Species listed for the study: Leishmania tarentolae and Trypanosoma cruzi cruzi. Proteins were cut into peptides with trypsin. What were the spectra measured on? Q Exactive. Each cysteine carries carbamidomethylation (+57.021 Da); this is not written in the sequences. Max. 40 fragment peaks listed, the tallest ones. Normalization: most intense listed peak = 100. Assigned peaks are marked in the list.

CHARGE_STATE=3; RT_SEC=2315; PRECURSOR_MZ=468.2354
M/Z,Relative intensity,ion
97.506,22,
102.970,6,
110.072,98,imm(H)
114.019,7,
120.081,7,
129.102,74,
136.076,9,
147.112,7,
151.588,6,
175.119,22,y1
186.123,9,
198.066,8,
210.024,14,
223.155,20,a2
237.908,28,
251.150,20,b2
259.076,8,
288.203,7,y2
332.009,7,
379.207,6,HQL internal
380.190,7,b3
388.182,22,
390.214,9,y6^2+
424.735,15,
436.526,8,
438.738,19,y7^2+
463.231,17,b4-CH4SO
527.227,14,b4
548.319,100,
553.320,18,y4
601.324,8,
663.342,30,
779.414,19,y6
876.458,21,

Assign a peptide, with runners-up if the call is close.
HLEM[+15.9949]PPEHQLR (confidence 99%)

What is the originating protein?
Uncharacterized protein (C3747_31g158, A0A2V2X2Z8, Trypanosoma cruzi), residues 68 to 78.

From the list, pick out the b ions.
b2, b3 and b4.

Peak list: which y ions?
y1, y2, y4, y6 and y7.

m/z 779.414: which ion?
m/z 779.414 corresponds to y6, i.e. the last 6 residues (PEHQLR), charge 1+.